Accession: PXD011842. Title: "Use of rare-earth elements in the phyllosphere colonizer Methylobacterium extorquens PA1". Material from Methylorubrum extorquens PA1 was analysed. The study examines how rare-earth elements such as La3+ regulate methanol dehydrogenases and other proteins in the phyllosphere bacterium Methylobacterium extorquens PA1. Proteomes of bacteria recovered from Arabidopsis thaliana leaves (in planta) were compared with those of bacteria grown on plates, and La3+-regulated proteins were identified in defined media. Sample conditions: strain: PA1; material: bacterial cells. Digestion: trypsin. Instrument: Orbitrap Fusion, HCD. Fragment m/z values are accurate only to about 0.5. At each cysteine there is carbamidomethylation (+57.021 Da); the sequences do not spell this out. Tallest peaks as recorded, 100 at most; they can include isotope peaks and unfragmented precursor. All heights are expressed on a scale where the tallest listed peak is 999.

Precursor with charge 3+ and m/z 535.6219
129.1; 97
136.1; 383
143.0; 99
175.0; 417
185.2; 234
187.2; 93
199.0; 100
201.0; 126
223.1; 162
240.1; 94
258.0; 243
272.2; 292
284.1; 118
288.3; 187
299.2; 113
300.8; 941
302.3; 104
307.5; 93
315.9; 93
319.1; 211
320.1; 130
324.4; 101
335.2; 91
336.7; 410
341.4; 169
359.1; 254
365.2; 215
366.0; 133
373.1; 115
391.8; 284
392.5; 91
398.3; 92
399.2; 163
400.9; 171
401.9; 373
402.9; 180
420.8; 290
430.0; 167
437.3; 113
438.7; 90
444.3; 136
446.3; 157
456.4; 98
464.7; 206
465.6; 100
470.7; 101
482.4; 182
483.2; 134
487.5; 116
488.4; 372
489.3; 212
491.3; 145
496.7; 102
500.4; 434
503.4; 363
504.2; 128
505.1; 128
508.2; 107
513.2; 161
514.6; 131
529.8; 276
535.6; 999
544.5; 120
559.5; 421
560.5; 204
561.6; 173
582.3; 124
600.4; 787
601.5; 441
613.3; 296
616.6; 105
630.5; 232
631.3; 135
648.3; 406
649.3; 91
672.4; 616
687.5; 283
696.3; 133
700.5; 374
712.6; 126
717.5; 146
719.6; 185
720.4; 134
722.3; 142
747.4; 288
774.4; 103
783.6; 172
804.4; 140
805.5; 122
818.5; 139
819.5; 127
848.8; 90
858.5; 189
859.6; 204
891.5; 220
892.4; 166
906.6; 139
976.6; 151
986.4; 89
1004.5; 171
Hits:
* RGLAYSVGTSLTSHR: 99%
Mods: none
Elemental formula: C68H113N23O22
Theoretical neutral mass: 1603.8431 Da
Precursor error: +0.5 ppm
Cleavages seen: 10 of 14
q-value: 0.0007
Order taken from the database: R1-G2, L3-A4, Y5-S6, S13-H14
Assigned peaks: 500.4: y4, 175.0: y1, 648.3: b6, 136.1: Y immonium, 700.5: y6, 613.3: y5, 747.4: b7, 529.8: p-18(3+), 858.5: y8, 430.0: y8(2+), 399.2: y3, 804.4: b8, 696.3: y13(2+), 299.2: a3, 496.7: b10(2+), 129.1: a1, 398.3: b4, 649.3: b6 isotope